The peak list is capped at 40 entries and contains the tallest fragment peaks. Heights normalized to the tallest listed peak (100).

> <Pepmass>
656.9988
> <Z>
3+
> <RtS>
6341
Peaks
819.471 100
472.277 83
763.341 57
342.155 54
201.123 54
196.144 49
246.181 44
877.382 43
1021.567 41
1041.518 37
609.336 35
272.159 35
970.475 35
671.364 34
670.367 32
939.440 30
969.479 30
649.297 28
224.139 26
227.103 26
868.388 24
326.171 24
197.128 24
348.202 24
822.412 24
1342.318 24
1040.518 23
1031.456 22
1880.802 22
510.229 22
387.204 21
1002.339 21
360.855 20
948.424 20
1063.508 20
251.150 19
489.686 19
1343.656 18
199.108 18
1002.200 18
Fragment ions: 199.108 is internal TP, 224.139 is b2-H2O, 227.103 is internal PE, 246.181 is y2, 251.150 is internal LH, 326.171 is internal PEV, 348.202 is internal PLH, 387.204 is b3-H2O, 472.277 is y4, 609.336 is y5, 649.297 is b5, 763.341 is b6, 819.471 is y7, 877.382 is b7, 948.424 is b8, 1021.567 is y9, 1031.456 is b9-H2O
Rank 1: QIYFD[-18.0106]NNATTPLHPEVK, toss-up; QIYFDNNAT[-18.0106]TPLHPEVK, long shot
Observed mass: 1967.975 Da

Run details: The biological source of the sample is Chlorobaculum tepidum TLS. The sample: material: whole cell lysate; time: 40 hours post incubation. enzyme=trypsin. MS/MS fragmentation: HCD.